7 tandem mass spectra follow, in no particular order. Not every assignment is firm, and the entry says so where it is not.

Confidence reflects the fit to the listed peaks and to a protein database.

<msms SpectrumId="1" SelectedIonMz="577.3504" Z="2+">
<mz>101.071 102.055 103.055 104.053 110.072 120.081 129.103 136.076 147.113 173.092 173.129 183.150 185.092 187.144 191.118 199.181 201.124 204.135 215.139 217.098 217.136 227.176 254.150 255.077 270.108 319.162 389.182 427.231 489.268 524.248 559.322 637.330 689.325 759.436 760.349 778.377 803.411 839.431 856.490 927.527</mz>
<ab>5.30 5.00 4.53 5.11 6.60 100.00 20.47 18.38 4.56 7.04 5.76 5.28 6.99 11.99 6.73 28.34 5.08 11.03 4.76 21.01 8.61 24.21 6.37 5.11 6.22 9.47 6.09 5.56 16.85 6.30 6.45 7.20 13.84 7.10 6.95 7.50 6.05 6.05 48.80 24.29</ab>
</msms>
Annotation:
y5+	559.322
y7+ +SI	759.436
y8+ +P	856.490
y9+ +A	927.527
b2+ +LI	227.176
a2+	199.181
Suggested sequence: LIAPSIAE(me)GLR (very low, 35%) / something unlisted (medium, 65%)

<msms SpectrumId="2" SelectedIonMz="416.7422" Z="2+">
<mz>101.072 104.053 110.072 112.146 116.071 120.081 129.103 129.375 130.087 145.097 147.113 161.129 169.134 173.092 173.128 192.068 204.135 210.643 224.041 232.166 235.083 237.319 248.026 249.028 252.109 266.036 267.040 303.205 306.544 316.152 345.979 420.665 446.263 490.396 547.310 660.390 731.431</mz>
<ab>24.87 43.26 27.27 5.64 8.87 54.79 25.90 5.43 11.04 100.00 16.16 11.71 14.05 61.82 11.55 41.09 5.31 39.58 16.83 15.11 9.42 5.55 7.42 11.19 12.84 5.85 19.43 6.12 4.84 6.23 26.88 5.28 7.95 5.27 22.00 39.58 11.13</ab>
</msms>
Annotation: -
Suggested sequence: no peptide assigned

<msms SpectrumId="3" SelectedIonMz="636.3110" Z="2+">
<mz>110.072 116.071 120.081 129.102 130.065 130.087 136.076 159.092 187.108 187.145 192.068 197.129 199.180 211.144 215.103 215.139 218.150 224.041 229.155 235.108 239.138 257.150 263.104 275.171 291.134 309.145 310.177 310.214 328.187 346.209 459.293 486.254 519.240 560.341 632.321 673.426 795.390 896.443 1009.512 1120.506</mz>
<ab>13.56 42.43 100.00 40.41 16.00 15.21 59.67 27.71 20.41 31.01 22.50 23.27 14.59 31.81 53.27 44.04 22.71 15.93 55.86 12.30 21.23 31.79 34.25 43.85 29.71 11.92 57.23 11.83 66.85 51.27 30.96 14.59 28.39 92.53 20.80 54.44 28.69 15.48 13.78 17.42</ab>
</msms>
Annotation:
y5+	519.240
y6+ +I	632.321
y7+ +Y	795.390
y8+ +T	896.443
y9+ +L	1009.512
b2+ +FD	263.104
y1-H2O+	129.102
y1-NH3+	130.087
y2-NH3+	187.108
a2+	235.108
immonium F	120.081
immonium Y	136.076
Suggested sequence: FDLTYIGE(me)DGK (low, 45%) / FDLTYIGED(me)GK (very low, 25%) / something unlisted (very low, 30%)
Positional isomers that this scan does not fully resolve.

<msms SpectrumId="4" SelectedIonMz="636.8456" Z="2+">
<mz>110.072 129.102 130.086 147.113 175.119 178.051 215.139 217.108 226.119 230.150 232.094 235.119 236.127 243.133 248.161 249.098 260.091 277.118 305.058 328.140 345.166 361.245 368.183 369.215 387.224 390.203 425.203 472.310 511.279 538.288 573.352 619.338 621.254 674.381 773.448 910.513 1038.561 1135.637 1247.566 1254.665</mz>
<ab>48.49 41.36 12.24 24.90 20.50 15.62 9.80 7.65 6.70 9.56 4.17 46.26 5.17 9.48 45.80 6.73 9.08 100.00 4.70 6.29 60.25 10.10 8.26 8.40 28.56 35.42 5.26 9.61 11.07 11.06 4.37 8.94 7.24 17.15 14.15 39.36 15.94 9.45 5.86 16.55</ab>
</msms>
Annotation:
y1+ +R	175.119
y6+	674.381
y7+ +V	773.448
y7++	387.224
y8+ +H	910.513
y9+ +Q	1038.561
y10+ +P	1135.637
b2+ +HP	235.119
y9-NH3++	511.279
b2-H2O+	217.108
b3-H2O+	345.166
internal PQ	226.119
immonium H	110.072
Suggested sequence: HPQHVTE(me)AALR (medium, 80%) / something unlisted (very low, 20%)

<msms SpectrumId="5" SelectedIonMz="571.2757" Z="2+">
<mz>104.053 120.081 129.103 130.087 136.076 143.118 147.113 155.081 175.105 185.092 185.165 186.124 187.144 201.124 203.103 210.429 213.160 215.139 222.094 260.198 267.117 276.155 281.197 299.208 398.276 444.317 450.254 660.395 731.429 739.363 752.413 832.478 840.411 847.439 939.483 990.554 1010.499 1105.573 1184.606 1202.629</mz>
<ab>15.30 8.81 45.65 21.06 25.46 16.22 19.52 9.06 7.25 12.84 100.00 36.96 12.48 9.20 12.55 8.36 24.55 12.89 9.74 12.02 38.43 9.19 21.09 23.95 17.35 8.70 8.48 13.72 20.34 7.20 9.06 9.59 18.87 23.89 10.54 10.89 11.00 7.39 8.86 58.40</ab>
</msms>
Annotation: -
Suggested sequence: unassigned

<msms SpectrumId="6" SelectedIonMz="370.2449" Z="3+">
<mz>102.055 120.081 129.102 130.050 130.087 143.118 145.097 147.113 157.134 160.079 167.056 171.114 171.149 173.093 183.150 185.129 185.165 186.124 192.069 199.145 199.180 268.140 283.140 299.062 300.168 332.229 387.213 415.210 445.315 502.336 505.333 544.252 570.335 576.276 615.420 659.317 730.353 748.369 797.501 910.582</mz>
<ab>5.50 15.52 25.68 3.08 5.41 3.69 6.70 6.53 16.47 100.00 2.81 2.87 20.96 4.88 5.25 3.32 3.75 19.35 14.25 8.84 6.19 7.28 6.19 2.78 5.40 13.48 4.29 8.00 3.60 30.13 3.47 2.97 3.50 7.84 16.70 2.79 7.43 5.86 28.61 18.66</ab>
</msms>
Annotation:
y6+	797.501
y7+ +I	910.582
y8++ +V	505.333
b2+ +VV	199.145
y4-NH3+	570.335
a2+	171.149
Suggested sequence: VVIPIE(me)LRR (very low, 20%) / VVIPIELR(me)R (very low, 15%) / something unlisted (medium, 65%)
Positional isomers that this scan does not fully resolve.

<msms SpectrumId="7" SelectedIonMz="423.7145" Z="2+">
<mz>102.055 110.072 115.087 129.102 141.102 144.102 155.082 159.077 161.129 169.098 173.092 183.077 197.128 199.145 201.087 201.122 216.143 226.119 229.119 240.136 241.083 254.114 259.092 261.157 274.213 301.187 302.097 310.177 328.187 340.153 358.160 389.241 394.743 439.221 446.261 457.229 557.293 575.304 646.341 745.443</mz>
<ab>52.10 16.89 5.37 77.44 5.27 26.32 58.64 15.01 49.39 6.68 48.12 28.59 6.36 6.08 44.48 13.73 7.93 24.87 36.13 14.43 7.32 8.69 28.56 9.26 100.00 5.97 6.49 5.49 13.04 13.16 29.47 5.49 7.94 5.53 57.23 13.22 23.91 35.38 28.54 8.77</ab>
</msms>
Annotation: -
Suggested sequence: unknown

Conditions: Organism of origin: Bacillus subtilis subsp. subtilis str. 168. Digest: trypsin. The peptides were measured on Q Exactive.